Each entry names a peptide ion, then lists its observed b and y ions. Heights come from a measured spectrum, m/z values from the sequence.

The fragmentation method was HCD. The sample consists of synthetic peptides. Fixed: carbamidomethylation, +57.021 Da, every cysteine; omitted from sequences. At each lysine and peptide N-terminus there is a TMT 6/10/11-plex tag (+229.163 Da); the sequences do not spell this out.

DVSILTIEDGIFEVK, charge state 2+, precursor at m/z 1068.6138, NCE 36
345.197,75 <b1>
376.276,85 <y1>
444.266,46 <b2>
475.344,54 <y2>
531.298,100 <b3>
604.387,30 <y3>
644.382,84 <b4>
751.455,45 <y4>
757.466,68 <b5>
858.513,45 <b6>
864.539,6 <y5>
921.561,60 <y6>
971.597,11 <b7>
1036.588,17 <y7>
1100.640,10 <b8>
1165.630,17 <y8>
1215.667,17 <b9>
1272.688,10 <b10>
1278.714,10 <y9>
1379.762,15 <y10>
1385.773,6 <b11>
1492.846,7 <y11>
1532.841,1 <b12>
1605.930,1 <y12>
1661.884,1 <b13>

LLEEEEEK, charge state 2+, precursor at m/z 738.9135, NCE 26
343.254,86 <b1>
376.276,75 <y1>
456.338,50 <b2>
505.318,100 <y2>
585.381,46 <b3>
634.361,32 <y3>
714.424,37 <b4>
763.404,38 <y4>
843.466,28 <b5>
892.446,42 <y5>
972.509,91 <b6>
1021.489,52 <y6>
1101.551,45 <b7>
1134.573,76 <y7>

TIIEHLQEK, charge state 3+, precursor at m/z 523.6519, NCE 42
331.218,20 <b1>
376.276,31 <y1>
412.247,30 <b5^2>
442.264,3 <y5^2>
444.302,52 <b2>
468.789,1 <b6^2>
505.318,33 <y2>
532.819,1 <b7^2>
557.386,47 <b3>
597.340,1 <b8^2>
633.377,38 <y3>
686.429,100 <b4>
746.461,16 <y4>
823.488,7 <b5>
883.520,2 <y5>

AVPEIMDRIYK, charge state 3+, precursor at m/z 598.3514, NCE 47
301.207,100 <b1>
376.276,38 <y1>
400.276,88 <b2>
404.766,15 <y4^2>
539.339,36 <y2>
571.315,3 <b8^2>
584.341,7 <y7^2>
626.371,44 <b4>
652.423,15 <y3>
697.389,11 <y9^2>
739.455,10 <b5>
746.923,1 <y10^2>
808.524,3 <y4>
870.496,1 <b6>
985.523,2 <b7>
1393.771,6 <y9>